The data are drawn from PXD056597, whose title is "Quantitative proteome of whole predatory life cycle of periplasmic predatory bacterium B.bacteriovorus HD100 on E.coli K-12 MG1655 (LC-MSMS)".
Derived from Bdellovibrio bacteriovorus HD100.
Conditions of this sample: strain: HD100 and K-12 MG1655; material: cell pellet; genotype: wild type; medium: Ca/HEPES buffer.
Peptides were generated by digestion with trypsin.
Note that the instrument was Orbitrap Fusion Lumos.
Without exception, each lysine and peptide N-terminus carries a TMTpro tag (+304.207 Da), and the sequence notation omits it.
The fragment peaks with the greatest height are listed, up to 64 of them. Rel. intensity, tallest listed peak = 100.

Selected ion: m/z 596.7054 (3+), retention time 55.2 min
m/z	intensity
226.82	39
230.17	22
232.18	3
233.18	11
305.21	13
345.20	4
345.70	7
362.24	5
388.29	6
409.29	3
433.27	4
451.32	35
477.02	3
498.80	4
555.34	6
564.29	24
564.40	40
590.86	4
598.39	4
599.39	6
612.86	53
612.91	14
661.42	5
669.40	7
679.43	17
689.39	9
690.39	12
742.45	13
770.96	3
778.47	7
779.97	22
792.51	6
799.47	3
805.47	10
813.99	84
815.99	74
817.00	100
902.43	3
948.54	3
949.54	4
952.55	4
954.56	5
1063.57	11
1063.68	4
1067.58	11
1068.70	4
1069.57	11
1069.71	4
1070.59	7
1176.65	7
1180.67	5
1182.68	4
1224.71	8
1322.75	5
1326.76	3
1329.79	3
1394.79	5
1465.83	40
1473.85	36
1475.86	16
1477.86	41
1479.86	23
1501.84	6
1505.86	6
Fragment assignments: 451.32: y1+ +K; 564.40: y2+ +I; 679.43: y3+ +D; 792.51: y4+ +L; 612.91: y5++ +K; 362.24: b1+ +G; 564.29: b3+ +SD; 498.80: b4++ +K; 555.34: b5++ +L; 1224.71: b6+ +D; 612.86: b6++; 669.40: b7++ +I; 661.42: y3-H2O+; 305.21: tag ion
Matches:
#1 GSDKLDIK	0.99
Formula: C61[13C]21H141N13[15N]6O23
Monoisotopic mass: 1787.0974 Da
Error: -1.7 ppm
Share of listed intensity explained: 25%
Organism: Bdellovibrio bacteriovorus
Measured neutral mass: 1787.094 Da
Residues whose order the peaks leave open: S2-D3